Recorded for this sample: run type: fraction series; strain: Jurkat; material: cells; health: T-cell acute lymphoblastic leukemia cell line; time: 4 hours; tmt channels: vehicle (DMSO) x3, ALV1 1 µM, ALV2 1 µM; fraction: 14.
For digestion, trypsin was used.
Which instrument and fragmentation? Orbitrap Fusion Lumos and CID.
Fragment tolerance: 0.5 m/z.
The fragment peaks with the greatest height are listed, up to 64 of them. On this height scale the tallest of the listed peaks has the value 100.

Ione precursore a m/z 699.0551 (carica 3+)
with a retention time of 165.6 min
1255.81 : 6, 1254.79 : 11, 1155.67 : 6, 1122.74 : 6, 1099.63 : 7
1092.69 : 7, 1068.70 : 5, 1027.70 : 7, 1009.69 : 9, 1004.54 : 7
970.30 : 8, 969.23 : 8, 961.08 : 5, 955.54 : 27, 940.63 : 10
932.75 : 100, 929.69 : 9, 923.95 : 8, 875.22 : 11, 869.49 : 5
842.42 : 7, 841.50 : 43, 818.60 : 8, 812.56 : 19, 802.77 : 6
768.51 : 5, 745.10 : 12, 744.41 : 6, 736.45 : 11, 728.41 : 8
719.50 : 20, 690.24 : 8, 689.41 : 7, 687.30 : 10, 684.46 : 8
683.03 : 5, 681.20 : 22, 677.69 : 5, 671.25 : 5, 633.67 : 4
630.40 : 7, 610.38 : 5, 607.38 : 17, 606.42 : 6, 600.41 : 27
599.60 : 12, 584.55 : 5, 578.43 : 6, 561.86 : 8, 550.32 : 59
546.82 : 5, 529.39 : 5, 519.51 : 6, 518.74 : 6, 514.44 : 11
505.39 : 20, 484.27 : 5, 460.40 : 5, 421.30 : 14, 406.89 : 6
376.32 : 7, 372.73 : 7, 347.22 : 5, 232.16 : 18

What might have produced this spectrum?
[TMT6plex]-QLEVLQSINPHFLDGR 99%

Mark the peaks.
mz,ion
232.16,y2 +GR
347.22,y3 +D
460.40,y4 +L
607.38,y5 +F
744.41,y6 +H
372.73,y6++
841.50,y7 +P
421.30,y7++
955.54,y8 +N
1068.70,y9 +I
1155.67,y10 +S
578.43,y10++
869.49,y15++
600.41,b3 +[TMT6plex]-QLE
812.56,b5 +VL
940.63,b6 +Q
1027.70,b7 +S
514.44,b7++
1254.79,b9 +IN
745.10,b11++ +PH
818.60,b12++ +F
875.22,b13++ +L
932.75,b14++ +D
961.08,b15++ +G
1009.69,b7-H2O
1122.74,b8-H2O
561.86,b8-H2O++
842.42,y7 13C
1255.81,b9 13C

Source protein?
G2/mitotic-specific cyclin-B2 (CCNB2, O95067), residues 144 to 159.

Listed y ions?
y2, y3, y4, y5, y6, y7, y8, y9, y10 and y15.